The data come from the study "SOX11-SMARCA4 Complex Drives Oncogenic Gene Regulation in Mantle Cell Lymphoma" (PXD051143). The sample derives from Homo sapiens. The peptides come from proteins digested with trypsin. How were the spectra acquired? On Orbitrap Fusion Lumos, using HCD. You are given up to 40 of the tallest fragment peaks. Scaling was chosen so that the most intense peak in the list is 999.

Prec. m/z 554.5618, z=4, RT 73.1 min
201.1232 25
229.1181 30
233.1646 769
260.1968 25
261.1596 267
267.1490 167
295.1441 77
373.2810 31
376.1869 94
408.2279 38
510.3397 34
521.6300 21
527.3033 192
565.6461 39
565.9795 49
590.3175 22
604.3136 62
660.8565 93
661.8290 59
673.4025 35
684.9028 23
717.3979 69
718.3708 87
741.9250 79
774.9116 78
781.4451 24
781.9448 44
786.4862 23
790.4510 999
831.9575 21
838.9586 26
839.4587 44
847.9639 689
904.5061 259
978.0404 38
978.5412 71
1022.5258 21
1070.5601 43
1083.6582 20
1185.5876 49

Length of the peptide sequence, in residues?
The peptide has 18 residues.

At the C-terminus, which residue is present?
K = lysine.

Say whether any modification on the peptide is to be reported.
No.

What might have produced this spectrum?
IFFIDPNERPVTLYHLLK
Probability: 99%

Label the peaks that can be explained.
{"int(VT)": 201.1232, "int(ID)": 229.1181, "a2": 233.1646, "y2": 260.1968, "b2": 261.1596, "int(FF-CO)": 267.1490, "int(FF)": 295.1441, "y3": 373.2810, "int(FID)": 376.1869, "b3": 408.2279, "y4": 510.3397, "y13+++": 527.3033, "y14+++": 565.6461, "y14+++ M+1": 565.9795, "y5": 673.4025, "y11++": 684.9028, "y12++": 741.9250, "y13-H2O++": 781.4451, "y13-NH3++": 781.9448, "y6": 786.4862, "y13++": 790.4510, "y14-H2O++": 838.9586, "y14-NH3++": 839.4587, "y14++": 847.9639, "y15++": 904.5061, "y16++": 978.0404, "y16++ M+1": 978.5412, "y9": 1083.6582}

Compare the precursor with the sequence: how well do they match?
m/z calculated: 554.5623. Resulting error: -0.9 ppm.